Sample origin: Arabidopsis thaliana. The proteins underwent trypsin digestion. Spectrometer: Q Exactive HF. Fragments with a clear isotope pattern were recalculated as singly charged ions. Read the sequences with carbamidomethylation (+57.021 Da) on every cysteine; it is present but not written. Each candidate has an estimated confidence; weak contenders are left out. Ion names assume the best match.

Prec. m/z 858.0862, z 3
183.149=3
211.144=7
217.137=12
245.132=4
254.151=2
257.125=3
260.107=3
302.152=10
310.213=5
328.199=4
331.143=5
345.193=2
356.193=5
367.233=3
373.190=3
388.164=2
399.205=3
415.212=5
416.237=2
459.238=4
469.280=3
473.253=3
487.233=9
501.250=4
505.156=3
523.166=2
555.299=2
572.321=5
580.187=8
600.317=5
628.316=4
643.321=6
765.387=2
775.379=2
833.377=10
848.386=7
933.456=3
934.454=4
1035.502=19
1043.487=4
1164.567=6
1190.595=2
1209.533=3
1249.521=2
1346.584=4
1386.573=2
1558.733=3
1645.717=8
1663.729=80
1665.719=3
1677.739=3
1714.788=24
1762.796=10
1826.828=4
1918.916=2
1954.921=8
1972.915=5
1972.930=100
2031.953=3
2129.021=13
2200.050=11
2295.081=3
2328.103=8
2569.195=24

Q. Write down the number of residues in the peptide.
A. Its length is 24 residues.

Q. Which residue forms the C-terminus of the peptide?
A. Lysine, written K.

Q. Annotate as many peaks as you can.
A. 415.212 is y3 +HMK, 643.321 is y5 +ID, 1209.533 is y10, 1346.584 is y11 +H, 1663.729 is y14 +PGY, 1762.796 is y15 +V, 1972.930 is y17 +PL, 2129.021 is y19 +GV, 2200.050 is y20 +A, 2328.103 is y22 +GA, 1164.567 is y22^2, 245.132 is b2 +IM, 302.152 is b3 +G, 373.190 is b4 +A, 501.250 is b6 +AG, 600.317 is b7 +V, 2295.081 is b22, 1645.717 is y14-H2O, 1954.921 is y17-H2O, 217.137 is a2, 345.193 is a4, 473.253 is a6, 572.321 is a7, 183.149 is int PL-CO, 211.144 is int PL, 254.151 is int GVP, 257.125 is int GAAG, 260.107 is int MGA, 310.213 is int VPL, 331.143 is int MGAA, 367.233 is int GVPL

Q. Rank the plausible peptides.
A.
#1 IMGAAGVPLVPGYHGHEQDIDHMK, probability 99%

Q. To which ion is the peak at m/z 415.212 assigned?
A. m/z 415.212 represents y3, namely the last 3 residues (HMK), charge 1+.